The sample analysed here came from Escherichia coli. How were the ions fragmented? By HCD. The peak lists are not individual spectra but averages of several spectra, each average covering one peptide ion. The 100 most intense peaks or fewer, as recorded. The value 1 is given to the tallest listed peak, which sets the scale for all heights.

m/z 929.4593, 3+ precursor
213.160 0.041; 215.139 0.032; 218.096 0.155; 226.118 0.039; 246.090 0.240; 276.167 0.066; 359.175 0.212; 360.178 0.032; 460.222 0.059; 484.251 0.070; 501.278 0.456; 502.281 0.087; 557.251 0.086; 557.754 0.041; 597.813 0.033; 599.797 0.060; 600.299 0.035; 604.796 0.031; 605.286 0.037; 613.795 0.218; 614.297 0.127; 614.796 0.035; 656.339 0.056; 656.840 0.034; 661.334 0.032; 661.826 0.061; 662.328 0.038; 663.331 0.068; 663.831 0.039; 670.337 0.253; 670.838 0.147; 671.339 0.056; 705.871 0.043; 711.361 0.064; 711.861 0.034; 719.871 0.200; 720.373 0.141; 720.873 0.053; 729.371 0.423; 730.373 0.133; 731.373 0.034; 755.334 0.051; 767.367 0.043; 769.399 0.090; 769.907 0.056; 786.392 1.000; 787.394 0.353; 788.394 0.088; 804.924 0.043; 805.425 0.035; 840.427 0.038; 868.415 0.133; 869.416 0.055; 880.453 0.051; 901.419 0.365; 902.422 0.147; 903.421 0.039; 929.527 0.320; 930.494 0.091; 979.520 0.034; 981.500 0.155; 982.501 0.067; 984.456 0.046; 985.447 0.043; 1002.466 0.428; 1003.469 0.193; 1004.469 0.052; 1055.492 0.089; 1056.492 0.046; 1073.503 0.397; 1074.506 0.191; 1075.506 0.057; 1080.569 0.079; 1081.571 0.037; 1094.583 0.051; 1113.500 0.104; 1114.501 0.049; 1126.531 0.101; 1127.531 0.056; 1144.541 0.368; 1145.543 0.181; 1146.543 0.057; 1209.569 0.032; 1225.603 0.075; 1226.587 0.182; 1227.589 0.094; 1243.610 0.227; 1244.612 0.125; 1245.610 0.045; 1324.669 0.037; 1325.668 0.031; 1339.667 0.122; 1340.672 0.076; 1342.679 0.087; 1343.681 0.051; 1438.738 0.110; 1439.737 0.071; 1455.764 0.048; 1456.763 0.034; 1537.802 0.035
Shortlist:
1. NMITGAAQM[Carbamidomethyl]DGAILVVAATDGPMPQTR, 85%
2. NMITGAAQMD[Carbamidomethyl]GAILVVAATDGPMPQTR, 15%
Too few site-determining ions to place the modification firmly.
Modified residues: carbamidomethylation on M9 | Molecular formula: C116H196N34O39S3 | Calculated mass: 2785.3561 Da | Cleavages seen: 14 of 26
Peak annotations, assuming the first: 213.160 internal LV, 215.139 internal IT, 218.096 a2, 226.118 internal PQ, 246.090 b2, 276.167 y2, 359.175 b3, 360.178 b3 iso1, 460.222 b4, 484.251 y4-NH3, 501.278 y4, 502.281 y4 iso1, 613.795 y12-NH3++, 614.297 y12-NH3++ iso1, 614.796 y12-NH3++ iso2, 663.331 y13-NH3++, 663.831 y13-NH3++ iso1, 711.361 y6-H2O, 719.871 y14-NH3++, 720.373 y14-NH3++ iso1, 720.873 y14-NH3++ iso2, 729.371 y6, 730.373 y6 iso1, 731.373 y6 iso2, 786.392 y7, 787.394 y7 iso1, 788.394 y7 iso2, 901.419 y8, 902.422 y8 iso1, 903.421 y8 iso2, 984.456 y9-H2O, 985.447 y9-NH3, 1002.466 y9, 1003.469 y9 iso1, 1004.469 y9 iso2, 1055.492 y10-H2O, 1056.492 y10-H2O iso1, 1073.503 y10, 1074.506 y10 iso1, 1075.506 y10 iso2, 1126.531 y11-H2O, 1127.531 y11-H2O iso1, 1144.541 y11, 1145.543 y11 iso1, 1146.543 y11 iso2, 1225.603 y12-H2O, 1226.587 y12-NH3, 1227.589 y12-NH3 iso1, 1243.610 y12, 1244.612 y12 iso1, 1245.610 y12 iso2, 1324.669 y13-H2O, 1325.668 y13-H2O iso1, 1342.679 y13, 1343.681 y13 iso1, 1438.738 y14-NH3, 1439.737 y14-NH3 iso1, 1455.764 y14, 1456.763 y14 iso1